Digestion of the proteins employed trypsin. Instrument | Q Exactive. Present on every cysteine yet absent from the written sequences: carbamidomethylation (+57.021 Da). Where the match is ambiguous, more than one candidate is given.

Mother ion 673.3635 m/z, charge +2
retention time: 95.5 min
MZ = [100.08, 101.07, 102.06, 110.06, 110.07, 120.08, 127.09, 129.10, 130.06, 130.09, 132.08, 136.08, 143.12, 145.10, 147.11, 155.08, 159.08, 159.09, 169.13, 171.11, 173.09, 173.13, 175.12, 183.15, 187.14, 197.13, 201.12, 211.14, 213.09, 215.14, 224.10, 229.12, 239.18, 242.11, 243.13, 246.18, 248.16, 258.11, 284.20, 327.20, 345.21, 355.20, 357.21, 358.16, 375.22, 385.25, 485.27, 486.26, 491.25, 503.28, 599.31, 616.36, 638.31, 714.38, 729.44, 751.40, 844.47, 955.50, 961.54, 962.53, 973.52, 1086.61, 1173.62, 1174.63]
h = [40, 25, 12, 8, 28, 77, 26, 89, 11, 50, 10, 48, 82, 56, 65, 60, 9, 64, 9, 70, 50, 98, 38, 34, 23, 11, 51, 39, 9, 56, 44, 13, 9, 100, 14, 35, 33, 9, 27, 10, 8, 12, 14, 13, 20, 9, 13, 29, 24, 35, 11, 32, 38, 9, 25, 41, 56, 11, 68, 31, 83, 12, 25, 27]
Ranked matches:
  ATSLEDLLQEVK: 99%
Modifications: none | Molecular formula: C58H100N14O22 | Theoretical neutral mass: 1344.7137 Da | Share of listed intensity explained: 41% | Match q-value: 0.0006 | Measured neutral mass: 1344.712 Da | Peptide ends: one end was not made by the enzyme
Explained peaks:
y1: 147.11
y2: 246.18
y3: 375.22
y4: 503.28
y5: 616.36
y6: 729.44
y7: 844.47
y8: 973.52
y9: 1086.61
b2: 173.09
y1-H2O: 129.10
y1-NH3: 130.09
y3-H2O: 357.21
y4-H2O: 485.27
y4-NH3: 486.26
y8-H2O: 955.50
b2-H2O: 155.08
b3-H2O: 242.11
b4-H2O: 355.20
a2: 145.10
internal-LED: 358.16
imm Q: 101.07
imm E: 102.06